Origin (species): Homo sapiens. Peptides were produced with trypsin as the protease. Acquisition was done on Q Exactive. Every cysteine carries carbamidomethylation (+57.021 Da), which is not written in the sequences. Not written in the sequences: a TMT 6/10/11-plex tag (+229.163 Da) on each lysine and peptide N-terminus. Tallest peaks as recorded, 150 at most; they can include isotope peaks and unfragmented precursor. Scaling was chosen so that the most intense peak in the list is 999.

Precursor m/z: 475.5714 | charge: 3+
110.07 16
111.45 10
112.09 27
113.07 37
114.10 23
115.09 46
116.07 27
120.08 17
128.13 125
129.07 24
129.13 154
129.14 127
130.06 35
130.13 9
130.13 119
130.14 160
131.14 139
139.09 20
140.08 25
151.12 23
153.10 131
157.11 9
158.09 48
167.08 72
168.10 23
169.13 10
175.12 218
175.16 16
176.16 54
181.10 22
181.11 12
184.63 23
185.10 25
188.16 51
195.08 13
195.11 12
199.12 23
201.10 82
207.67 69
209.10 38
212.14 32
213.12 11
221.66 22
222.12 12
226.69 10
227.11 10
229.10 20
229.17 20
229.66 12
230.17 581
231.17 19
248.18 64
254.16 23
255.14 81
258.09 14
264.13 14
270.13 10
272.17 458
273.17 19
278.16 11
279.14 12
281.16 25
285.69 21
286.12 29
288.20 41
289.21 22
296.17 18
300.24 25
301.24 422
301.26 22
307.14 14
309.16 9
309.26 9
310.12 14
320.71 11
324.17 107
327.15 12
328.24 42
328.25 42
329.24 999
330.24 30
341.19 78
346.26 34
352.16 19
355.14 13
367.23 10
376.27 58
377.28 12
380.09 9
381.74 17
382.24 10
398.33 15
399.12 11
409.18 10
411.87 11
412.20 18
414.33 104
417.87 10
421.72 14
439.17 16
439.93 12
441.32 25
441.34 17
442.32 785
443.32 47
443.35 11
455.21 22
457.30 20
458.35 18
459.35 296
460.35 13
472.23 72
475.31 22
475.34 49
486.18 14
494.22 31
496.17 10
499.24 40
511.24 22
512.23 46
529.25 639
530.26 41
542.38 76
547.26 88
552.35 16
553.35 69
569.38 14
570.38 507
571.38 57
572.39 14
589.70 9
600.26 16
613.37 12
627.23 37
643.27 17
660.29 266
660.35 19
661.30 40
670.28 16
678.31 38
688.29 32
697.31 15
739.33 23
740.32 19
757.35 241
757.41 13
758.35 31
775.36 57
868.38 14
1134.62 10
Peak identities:
m/z 175.12: y(1) +R
m/z 272.17: y(2) +P
m/z 439.17: y(3) +S(ph)
m/z 627.23: y(5) +GM
m/z 329.24: b(1) +V
m/z 442.32: b(2) +I
m/z 570.38: b(3) +Q
m/z 157.11: y(1)-H2O
m/z 158.09: y(1)-NH3
m/z 254.16: y(2)-H2O
m/z 255.14: y(2)-NH3
m/z 341.19: y(3)-H3PO4
m/z 472.23: y(4)-H3PO4
m/z 529.25: y(5)-H3PO4
m/z 660.29: y(6)-H3PO4
m/z 757.35: y(7)-H3PO4
m/z 553.35: b(3)-NH3
m/z 301.24: a(1)
m/z 414.33: a(2)
m/z 542.38: a(3)
m/z 201.10: internal-PM-CO
m/z 229.10: internal-PM
m/z 286.12: internal-PMG
m/z 112.09: imm. R-NH3
m/z 230.17: tag ion
m/z 128.13: reporter
m/z 129.13: reporter
m/z 129.14: reporter
m/z 130.13: reporter
m/z 130.13: reporter
m/z 130.14: reporter
m/z 131.14: reporter
m/z 231.17: tag ion iso1
m/z 273.17: y(2) iso1
m/z 330.24: b(1) iso1
m/z 443.32: b(2) iso1
m/z 530.26: y(5)-H3PO4 iso1
m/z 571.38: b(3) iso1
m/z 661.30: y(6)-H3PO4 iso1
m/z 758.35: y(7)-H3PO4 iso1
Top candidate: VIQPMGMS(ph)PR
Probability correct: 0.99
Close rivals: none
Chemical formula: C55[13C]4H103N15[15N]O18PS2; Precursor error: +0.3 ppm; Intensity explained: 70%; Bonds covered: 7 of 9; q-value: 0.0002; Protein match: Chaperone Ric-8A (RIC8A, Q9NPQ8); Taxon: Homo sapiens; Stretches of unproven order: P4-M5, G6-M7